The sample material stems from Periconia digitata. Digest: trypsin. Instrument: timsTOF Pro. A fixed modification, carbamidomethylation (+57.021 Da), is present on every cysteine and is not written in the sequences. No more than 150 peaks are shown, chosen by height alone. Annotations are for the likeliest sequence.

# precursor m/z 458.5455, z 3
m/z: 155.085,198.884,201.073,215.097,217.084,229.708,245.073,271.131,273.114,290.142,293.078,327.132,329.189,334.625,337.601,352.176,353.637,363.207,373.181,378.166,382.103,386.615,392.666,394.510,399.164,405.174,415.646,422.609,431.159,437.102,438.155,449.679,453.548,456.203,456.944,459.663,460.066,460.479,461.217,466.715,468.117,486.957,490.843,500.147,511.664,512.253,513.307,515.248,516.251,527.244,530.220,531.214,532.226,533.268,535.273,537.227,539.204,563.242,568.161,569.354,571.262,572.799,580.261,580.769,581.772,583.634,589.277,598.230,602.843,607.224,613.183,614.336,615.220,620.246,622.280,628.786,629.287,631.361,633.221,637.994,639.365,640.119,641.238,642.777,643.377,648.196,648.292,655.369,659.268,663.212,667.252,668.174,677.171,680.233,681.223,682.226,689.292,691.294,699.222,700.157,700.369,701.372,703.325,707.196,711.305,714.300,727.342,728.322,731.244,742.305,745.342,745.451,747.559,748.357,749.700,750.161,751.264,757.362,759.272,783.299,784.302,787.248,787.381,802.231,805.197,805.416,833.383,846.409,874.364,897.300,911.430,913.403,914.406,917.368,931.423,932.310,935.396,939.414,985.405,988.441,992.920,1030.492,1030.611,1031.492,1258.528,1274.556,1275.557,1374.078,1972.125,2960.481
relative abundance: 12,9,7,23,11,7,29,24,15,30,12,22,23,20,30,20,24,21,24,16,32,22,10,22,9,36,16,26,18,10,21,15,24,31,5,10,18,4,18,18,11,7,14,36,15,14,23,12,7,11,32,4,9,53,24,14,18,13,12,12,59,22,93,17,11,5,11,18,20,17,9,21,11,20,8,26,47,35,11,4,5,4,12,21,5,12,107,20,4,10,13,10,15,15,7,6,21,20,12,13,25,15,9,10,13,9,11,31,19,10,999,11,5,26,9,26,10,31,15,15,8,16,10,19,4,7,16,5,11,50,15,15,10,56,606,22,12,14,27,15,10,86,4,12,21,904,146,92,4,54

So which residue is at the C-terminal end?
R, arginine.

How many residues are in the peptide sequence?
It has 11 residues.

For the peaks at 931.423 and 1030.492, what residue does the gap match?
A residue mass of 99.068, that of valine (V), matches the observed gap of 99.069.

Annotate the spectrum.
290.142 y2
405.174 y3
533.268 y4
648.292 y5
745.342 y6
373.181 y6²⁺
931.423 y7
1030.492 y8
580.261 y9²⁺
1274.556 y10
629.287 b5
273.114 y2-NH3
515.248 y4-H2O
727.342 y6-H2O
728.322 y6-NH3
913.403 y7-H2O
571.262 y9-H2O²⁺
628.786 y10-H2O²⁺
399.164 WPD internal
530.220 DEVW internal
516.251 y4-H2O M+1
914.406 y7-H2O M+1
1031.492 y8 M+1
1275.557 y10 M+1

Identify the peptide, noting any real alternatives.
VDEVWPDKDDR 0.99

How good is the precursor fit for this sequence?
The deviation from the calculated m/z of 458.5492 is -8.2 ppm.

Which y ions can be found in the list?
y2, y3, y4, y5, y6, y7, y8, y9 and y10.

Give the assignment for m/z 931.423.
The peak at m/z 931.423 is y7: the last 7 residues (WPDKDDR), charge 1+.